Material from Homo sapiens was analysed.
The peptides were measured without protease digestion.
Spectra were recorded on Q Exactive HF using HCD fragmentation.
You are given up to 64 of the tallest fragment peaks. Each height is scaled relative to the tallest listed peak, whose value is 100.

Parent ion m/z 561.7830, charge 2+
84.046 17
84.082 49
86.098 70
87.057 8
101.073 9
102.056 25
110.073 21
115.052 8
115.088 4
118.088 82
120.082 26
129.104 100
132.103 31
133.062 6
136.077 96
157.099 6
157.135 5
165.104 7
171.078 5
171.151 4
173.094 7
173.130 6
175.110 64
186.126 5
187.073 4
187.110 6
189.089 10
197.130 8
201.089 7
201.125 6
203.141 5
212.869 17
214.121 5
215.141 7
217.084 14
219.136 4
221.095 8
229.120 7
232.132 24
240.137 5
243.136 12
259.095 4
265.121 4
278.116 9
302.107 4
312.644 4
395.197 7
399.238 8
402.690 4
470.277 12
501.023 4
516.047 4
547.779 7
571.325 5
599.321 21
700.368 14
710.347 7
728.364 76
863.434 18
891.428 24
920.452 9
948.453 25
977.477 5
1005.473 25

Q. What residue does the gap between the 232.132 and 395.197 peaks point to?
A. Gap: 163.065 | Match: tyrosine (Y) | Residue mass: 163.063

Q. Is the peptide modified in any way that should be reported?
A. No.

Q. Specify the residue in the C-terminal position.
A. Valine, V.

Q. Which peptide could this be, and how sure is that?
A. REIAEEYGGV
Match probability: 99%

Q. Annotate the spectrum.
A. imm E-H2O at 84.05; imm L/I at 86.10; internal-GG-CO at 87.06; imm E at 102.06; internal-GG at 115.05; y1 at 118.09; imm Y at 136.08; y2-H2O at 157.10; internal-AE-CO at 173.09; y2 at 175.11; internal-AE at 201.09; y3-H2O at 214.12; internal-EI-CO at 215.14; internal-YG at 221.10; y3 at 232.13; internal-EI at 243.14; internal-EE at 259.10; internal-YGG at 278.12; y4 at 395.20; b3 at 399.24; b4 at 470.28; a5 at 571.33; b5 at 599.32; a6 at 700.37; b6-H2O at 710.35; b6 at 728.36; a7 at 863.43; b7 at 891.43; a8 at 920.45; b8 at 948.45; a9 at 977.48; b9 at 1005.47

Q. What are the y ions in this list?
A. y1, y2, y3 and y4.

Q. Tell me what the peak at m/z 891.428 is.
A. m/z: 891.428 | Ion: b7 | Description: the first 7 residues (REIAEEY), charge 1+